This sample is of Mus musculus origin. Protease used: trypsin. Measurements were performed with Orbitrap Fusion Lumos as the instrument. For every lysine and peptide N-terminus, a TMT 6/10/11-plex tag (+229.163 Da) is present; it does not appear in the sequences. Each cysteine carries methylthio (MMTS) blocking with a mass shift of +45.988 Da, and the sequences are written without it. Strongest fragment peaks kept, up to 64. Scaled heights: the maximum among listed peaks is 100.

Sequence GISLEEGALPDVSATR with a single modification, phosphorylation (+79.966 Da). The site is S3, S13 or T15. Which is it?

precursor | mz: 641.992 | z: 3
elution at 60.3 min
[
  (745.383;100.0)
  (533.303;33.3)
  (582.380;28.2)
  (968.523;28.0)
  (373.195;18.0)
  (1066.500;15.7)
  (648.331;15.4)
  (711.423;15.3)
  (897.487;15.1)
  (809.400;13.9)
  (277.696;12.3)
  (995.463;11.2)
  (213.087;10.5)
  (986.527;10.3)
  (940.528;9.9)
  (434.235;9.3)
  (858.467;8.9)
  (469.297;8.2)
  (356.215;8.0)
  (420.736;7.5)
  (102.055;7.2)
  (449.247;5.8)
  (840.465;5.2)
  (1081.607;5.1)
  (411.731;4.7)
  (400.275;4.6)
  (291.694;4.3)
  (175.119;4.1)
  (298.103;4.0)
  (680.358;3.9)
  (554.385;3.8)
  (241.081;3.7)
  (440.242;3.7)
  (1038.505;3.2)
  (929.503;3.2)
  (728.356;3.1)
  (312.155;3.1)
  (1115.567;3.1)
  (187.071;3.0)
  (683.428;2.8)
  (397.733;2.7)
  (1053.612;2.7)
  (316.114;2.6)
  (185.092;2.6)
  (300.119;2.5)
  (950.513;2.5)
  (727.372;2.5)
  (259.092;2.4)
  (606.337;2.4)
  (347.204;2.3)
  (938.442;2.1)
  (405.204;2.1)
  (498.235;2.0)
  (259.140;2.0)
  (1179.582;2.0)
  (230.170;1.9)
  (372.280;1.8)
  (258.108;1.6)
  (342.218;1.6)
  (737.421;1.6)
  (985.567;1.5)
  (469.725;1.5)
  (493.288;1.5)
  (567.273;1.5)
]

S3, not S13, is consistent with y7++ at 373.195, y5+ at 533.303 and y7+ at 745.383. On the basis of y7++ at 373.195, y5+ at 533.303 and y7+ at 745.383, the site that fits is S3, not T15. Modified at S3: GIS[+79.9663]LEEGALPDVSATR.

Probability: 0.99
Peak labels: 745.383 y7+, 533.303 y5+, 582.380 b4-H3PO4+, 968.523 b8-H3PO4+, 373.195 y7++, 1066.500 b8+, 648.331 y6+, 711.423 b5-H3PO4+, 897.487 b7-H3PO4+, 809.400 b5+, 995.463 b7+, 213.087 int(PD), 986.527 y10+, 434.235 y4+, 858.467 y8+, 469.297 b3-H3PO4+, 420.736 y8-H2O++, 102.055 Imm-E, 840.465 b6-H3PO4+, 1081.607 b9-H3PO4+, 400.275 b2+, 175.119 y1+, 298.103 int(EEG-H2O), 680.358 b4+, 241.081 int(EE-H2O), 1038.505 a8+, 929.503 y9+, 728.356 y7-NH3+, 312.155 int(PDV), 1115.567 y11+, 187.071 int(EG), 316.114 int(EEG), 185.092 int(PD-CO), 727.372 y7-H2O+, 259.092 int(EE), 347.204 y3+, 938.442 b6+, 259.140 y2-NH3+, 1179.582 b9+, 230.170 tag ion, 372.280 a2+, 258.108 int(EGA), 567.273 b3+